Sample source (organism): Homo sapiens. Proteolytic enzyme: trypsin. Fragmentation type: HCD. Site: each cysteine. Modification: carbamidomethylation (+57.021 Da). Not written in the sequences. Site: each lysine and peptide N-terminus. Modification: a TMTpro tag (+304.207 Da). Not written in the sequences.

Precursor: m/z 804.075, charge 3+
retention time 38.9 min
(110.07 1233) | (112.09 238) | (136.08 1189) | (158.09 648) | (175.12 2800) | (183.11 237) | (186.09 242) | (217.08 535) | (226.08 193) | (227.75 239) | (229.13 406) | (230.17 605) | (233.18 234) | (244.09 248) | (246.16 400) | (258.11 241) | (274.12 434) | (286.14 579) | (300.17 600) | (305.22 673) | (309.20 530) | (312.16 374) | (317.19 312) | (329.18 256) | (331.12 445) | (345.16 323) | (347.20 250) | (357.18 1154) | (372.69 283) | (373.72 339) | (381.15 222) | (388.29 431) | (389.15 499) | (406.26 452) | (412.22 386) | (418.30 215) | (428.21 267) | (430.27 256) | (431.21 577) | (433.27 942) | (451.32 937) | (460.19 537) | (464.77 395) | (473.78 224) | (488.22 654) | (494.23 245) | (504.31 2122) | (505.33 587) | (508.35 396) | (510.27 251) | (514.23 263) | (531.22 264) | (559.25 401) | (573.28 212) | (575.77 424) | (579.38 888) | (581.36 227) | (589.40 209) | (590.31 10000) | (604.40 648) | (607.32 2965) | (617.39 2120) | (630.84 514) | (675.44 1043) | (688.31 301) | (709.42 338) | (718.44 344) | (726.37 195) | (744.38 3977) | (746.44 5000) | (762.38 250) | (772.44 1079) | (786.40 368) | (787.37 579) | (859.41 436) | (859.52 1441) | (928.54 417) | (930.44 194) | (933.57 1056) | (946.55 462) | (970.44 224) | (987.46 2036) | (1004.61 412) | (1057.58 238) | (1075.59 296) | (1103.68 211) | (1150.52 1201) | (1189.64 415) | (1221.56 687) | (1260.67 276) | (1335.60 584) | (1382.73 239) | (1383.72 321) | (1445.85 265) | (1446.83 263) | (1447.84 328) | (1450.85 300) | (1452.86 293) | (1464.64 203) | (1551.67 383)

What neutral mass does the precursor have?
2409.203 Da, obtained as 3 × (m/z − 1.00728).

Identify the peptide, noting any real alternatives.
QALEISENAYGADHPYTAR
Chance of being right: 90%

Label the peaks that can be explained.
110.07 (Imm-H), 112.09 (Imm-R-NH3), 136.08 (Imm-Y), 158.09 (y1-NH3), 175.12 (y1), 186.09 (int NA), 217.08 (int SE), 226.08 (int EN-H2O), 229.13 (y2-NH3), 244.09 (int EN), 246.16 (y2), 305.22 (tag ion), 331.12 (int SEN), 347.20 (y3), 372.69 (y6++), 381.15 (int GADH), 433.27 (b1), 494.23 (y9++), 504.31 (b2), 510.27 (y4), 575.77 (y10++), 589.40 (a3), 607.32 (y5), 617.39 (b3), 718.44 (a4), 726.37 (y6-H2O), 744.38 (y6), 746.44 (b4), 859.41 (y7), 859.52 (b5), 928.54 (b6-H2O), 930.44 (y8), 946.55 (b6), 970.44 (y9-NH3), 987.46 (y9), 1057.58 (b7-H2O), 1075.59 (b7), 1150.52 (y10), 1189.64 (b8), 1221.56 (y11), 1260.67 (b9), 1335.60 (y12), 1464.64 (y13), 1551.67 (y14)

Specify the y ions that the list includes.
y1, y2, y3, y4, y5, y6, y7, y8, y9, y10, y11, y12, y13 and y14.

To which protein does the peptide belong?
Nephrocystin-3 (NPHP3, Q7Z494), residues 1010 to 1028.

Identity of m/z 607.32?
Ion: y5. m/z: 607.32. Corresponds to the last 5 residues (PYTAR), charge 1+.